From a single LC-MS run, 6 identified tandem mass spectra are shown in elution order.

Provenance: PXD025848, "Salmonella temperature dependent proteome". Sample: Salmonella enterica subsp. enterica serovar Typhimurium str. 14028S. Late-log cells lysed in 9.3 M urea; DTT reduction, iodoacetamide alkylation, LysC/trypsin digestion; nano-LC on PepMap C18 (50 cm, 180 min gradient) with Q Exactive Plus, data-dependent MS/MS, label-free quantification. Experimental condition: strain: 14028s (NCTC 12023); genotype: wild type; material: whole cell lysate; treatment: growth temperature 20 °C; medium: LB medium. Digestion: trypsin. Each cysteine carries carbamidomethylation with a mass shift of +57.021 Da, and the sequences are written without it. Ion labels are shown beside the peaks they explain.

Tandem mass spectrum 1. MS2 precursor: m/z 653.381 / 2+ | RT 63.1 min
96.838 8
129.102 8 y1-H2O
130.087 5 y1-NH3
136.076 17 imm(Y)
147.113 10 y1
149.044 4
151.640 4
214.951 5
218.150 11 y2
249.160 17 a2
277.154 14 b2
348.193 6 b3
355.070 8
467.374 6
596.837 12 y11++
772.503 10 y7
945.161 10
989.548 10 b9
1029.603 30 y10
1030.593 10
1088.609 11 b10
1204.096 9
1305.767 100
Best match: LYAADSRLVVAK - secure

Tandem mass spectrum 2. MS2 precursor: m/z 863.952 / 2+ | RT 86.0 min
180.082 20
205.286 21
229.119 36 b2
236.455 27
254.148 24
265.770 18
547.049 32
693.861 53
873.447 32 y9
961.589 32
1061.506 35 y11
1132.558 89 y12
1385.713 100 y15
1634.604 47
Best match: VEIPGVATSASPSAEVGR - probable

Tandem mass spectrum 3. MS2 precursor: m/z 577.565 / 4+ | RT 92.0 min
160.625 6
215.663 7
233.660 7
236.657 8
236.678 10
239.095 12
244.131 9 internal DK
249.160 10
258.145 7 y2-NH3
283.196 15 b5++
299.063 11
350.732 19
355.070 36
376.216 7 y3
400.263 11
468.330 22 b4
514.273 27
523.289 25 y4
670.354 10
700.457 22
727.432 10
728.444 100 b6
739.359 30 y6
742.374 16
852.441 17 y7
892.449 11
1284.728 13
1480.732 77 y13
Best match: IVRVPYVGVDKDNLSEFTQK - probable

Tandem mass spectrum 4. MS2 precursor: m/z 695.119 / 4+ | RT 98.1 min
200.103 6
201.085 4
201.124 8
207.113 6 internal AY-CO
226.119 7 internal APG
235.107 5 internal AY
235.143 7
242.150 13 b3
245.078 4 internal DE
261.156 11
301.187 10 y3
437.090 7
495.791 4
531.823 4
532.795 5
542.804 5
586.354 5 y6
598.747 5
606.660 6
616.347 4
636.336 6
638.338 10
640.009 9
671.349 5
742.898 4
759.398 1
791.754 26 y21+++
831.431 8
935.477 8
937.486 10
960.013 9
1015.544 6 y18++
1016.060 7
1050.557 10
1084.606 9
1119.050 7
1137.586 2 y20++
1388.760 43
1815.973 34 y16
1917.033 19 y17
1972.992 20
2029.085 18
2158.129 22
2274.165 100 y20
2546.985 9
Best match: GLAYVDELTPEQIREYRGTLTAPGK - probable

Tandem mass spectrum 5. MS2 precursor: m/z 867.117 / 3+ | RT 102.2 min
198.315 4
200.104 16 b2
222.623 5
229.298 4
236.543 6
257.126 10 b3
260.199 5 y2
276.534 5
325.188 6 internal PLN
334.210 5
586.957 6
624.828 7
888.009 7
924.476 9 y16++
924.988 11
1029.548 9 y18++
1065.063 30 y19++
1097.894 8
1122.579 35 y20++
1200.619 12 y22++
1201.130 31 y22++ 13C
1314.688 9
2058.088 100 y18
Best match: AQGVDAPLNIIACENMVRGTTQLK - probable

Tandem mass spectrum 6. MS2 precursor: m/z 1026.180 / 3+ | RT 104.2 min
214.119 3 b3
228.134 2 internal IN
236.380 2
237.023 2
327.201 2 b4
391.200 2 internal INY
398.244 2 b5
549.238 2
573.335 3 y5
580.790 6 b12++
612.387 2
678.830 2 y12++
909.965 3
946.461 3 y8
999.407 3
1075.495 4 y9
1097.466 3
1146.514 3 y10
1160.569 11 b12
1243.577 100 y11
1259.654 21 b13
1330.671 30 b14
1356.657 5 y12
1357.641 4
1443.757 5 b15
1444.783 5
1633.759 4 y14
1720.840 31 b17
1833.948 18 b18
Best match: AAAIAYAREGADVAINYLPAEEEDAQQVK - probable